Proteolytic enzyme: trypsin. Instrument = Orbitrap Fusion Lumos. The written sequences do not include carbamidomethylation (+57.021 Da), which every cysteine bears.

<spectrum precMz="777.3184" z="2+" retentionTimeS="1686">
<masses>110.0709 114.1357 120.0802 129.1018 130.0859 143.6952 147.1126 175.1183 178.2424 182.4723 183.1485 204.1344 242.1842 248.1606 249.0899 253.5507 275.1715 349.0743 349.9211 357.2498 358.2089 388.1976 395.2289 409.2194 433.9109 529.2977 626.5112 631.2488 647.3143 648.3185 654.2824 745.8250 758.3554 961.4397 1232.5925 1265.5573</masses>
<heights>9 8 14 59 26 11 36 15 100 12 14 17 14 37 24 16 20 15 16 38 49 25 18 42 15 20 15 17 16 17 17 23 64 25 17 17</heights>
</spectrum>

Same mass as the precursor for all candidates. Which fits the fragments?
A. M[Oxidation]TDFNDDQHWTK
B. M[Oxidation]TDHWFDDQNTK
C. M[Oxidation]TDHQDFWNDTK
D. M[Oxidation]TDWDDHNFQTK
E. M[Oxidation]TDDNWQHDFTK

E. Matched b and y ions per candidate: 3 for A, 3 for B, 3 for C, 3 for D and 5 for E.

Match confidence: 0.99
Annotated peaks:
ion	m/z
y1	147.1126
y2	248.1606
y3	395.2289
y5	647.3143
b2	249.0899
y1-H2O	129.1018
y1-NH3	130.0859
imm H	110.0709
imm F	120.0802